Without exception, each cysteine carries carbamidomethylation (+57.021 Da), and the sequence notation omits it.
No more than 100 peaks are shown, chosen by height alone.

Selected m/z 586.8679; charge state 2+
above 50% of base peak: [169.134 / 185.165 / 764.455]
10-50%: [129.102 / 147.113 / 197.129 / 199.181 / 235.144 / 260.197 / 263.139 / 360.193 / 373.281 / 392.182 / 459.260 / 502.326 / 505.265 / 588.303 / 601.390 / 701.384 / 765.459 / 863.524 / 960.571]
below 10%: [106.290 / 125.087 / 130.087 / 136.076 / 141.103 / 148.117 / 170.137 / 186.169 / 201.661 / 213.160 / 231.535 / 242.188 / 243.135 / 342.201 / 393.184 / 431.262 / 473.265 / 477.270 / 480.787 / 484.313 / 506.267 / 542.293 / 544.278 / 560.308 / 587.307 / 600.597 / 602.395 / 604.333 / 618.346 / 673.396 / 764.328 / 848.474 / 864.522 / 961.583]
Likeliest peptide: LVPVYVELLK (99%)
Formula: C58H97N11O14
Theoretical neutral mass: 1171.7216 Da
Precursor error: -0.3 ppm
Matched intensity: 91%
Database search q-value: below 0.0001
Protein match: 5-methyltetrahydropteroyltriglutamate--homocysteine S-methyltransferase (met-8, Q1K5P6)
Organism: Neurospora crassa
Observed mass: 1171.721 Da
Residues whose order the peaks leave open: L1-V2
Fragment ions:
m/z 129.102: y_1-H2O
m/z 130.087: y_1-NH3
m/z 136.076: Y immonium
m/z 147.113: y_1
m/z 148.117: y_1 M+1
m/z 169.134: VP-CO internal
m/z 170.137: VP-CO internal M+1
m/z 185.165: a_2
m/z 186.169: a_2 M+1
m/z 197.129: VP internal
m/z 213.160: b_2
m/z 235.144: VY-CO internal
m/z 242.188: y_2-H2O
m/z 243.135: EL internal
m/z 260.197: y_2
m/z 263.139: VY internal
m/z 342.201: VEL internal
m/z 360.193: PVY internal
m/z 373.281: y_3
m/z 392.182: YVE internal
m/z 393.184: YVE internal M+1
m/z 459.260: VPVY internal
m/z 480.787: y_8(2+)
m/z 484.313: y_4-H2O
m/z 502.326: y_4
m/z 505.265: YVEL internal
m/z 506.267: YVEL internal M+1
m/z 588.303: PVYVE internal
m/z 601.390: y_5
m/z 602.395: y_5 M+1
m/z 701.384: PVYVEL internal
m/z 764.455: y_6
m/z 765.459: y_6 M+1
m/z 863.524: y_7
m/z 864.522: y_7 M+1
m/z 960.571: y_8
m/z 961.583: y_8 M+1

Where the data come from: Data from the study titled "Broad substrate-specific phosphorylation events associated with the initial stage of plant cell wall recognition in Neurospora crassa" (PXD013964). Species sampled: Neurospora crassa. Recorded for this sample: strain: FGSC 2489; genotype: wild type; medium: Vogel's salts, pre-grown on 2% sucrose; treatment: D-galacturonic acid + L-rhamnose; dose: 1 mM each; time: 2 minute. The proteins had been digested by trypsin. Tandem mass spectra were obtained on Q Exactive.